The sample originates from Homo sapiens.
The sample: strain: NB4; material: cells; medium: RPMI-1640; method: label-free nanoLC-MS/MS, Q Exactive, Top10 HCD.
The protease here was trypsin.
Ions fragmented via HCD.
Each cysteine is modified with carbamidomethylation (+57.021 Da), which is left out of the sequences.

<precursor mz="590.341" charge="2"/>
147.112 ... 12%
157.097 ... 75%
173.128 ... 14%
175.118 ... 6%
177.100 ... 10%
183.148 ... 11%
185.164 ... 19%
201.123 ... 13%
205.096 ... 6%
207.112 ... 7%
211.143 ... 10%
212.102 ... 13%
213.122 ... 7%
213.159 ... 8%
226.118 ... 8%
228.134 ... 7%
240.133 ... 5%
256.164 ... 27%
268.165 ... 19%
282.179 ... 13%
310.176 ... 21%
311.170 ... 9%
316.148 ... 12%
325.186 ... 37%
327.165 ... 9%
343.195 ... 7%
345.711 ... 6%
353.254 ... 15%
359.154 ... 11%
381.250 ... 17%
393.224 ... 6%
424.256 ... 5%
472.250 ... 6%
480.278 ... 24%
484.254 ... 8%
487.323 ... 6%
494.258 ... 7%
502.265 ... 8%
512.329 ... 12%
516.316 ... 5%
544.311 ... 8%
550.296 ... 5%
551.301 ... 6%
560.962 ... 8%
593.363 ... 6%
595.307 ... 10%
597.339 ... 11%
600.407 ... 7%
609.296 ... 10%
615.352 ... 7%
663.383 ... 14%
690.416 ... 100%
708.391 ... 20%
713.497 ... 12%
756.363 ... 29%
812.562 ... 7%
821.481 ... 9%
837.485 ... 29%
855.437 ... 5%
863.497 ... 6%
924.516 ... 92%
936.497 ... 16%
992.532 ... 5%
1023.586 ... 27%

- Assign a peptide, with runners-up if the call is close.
  [Carbamyl]-LVSFPIGIYK
Conf.: 0.99
Lower-ranked matches: none close

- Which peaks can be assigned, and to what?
  147.11,y1
157.10,b1
183.15,int(PI-CO)
211.14,int(PI)
256.16,b2
268.17,int(PIG)
310.18,y2
325.19,b3-H2O
343.20,b3
345.71,y6^2
381.25,int(PIGI)
472.25,b4-H2O
480.28,y4
544.31,int(PIGIY)
593.36,y5
690.42,y6
837.49,y7
924.52,y8
1023.59,y9

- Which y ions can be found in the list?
  y1, y2, y4, y5, y6, y7, y8 and y9.